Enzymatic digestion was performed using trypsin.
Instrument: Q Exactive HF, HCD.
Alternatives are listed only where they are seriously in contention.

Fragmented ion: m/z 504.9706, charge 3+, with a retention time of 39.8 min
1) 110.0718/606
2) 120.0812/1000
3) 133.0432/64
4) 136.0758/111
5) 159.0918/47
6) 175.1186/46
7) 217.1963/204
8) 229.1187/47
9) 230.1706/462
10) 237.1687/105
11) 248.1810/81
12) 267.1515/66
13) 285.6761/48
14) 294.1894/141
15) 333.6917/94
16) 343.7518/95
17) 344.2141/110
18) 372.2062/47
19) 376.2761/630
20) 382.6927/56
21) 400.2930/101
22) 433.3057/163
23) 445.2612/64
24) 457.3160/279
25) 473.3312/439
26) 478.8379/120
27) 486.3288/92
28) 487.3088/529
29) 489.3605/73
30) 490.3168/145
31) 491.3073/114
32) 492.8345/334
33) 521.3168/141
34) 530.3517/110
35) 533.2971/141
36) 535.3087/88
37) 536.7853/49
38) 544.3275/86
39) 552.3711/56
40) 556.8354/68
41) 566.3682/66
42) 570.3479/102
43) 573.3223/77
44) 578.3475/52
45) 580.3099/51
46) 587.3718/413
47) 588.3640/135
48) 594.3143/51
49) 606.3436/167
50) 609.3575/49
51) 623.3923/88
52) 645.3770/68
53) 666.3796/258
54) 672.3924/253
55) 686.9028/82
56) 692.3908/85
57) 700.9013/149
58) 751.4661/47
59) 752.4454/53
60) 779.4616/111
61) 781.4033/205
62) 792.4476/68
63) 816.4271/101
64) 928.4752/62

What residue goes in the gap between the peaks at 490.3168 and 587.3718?
The match is proline (P): gap 97.0550, residue mass 97.0528.

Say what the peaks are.
376.28 [y1 +K[TMT6plex]]; 490.32 [y3 +GG]; 587.37 [y4 +P]; 294.19 [y4++]; 609.36 [b4]; 666.38 [b5 +G]; 779.46 [b6 +L]; 570.35 [y4-NH3]; 285.68 [y4-NH3++]; 751.47 [a6]; 120.08 [imm(F)]; 230.17 [intact tag]

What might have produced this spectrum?
[TMT6plex]-GPPQGLFPGGK[TMT6plex] (secure)

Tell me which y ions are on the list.
y1, y3 and y4.

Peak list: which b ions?
b4, b5 and b6.